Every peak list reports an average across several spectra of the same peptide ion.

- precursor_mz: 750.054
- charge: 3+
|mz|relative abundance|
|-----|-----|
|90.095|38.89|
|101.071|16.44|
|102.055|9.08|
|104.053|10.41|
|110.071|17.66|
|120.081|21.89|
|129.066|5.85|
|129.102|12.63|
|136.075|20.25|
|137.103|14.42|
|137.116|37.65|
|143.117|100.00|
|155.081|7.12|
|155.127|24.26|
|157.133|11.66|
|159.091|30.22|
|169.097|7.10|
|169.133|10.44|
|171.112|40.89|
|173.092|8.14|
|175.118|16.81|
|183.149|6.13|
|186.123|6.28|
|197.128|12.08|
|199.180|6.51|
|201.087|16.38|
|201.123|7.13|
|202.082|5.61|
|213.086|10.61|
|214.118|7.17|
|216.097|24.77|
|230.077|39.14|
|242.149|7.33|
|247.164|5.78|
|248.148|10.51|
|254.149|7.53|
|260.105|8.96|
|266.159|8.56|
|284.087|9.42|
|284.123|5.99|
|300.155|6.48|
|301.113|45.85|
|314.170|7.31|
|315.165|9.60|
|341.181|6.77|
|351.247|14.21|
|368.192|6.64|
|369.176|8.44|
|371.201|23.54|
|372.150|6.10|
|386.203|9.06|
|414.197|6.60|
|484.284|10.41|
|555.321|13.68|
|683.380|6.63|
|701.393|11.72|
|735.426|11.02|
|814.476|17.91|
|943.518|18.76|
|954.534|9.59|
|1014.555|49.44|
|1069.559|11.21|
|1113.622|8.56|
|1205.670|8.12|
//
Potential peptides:
- AVNDAIAEMQK[Label:13C(6)15N(2)]DGTLQALSEK[Label:13C(6)15N(2)] (high)
Formula: C81[13C]12H158N22[15N]4O35S | Monoisotopic mass: 2247.1388 Da | Intensity explained: 40% | Organism: Escherichia coli
Marked peaks: 101.071 = Q immonium | 102.055 = E immonium | 104.053 = M immonium | 137.116 = y(1)-H2O | 143.117 = a(2) | 155.127 = y(1) | 171.112 = b(2) | 266.159 = y(2)-H2O | 300.155 = int DAI | 301.113 = int NDA | 314.170 = int IAE | 371.201 = y(3) | 414.197 = int NDAI | 484.284 = y(4) | 555.321 = y(5) | 683.380 = y(6) | 954.534 = y(9) | 1069.559 = y(10) | 1205.670 = y(11)

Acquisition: The sample is from Escherichia coli. These are HCD spectra.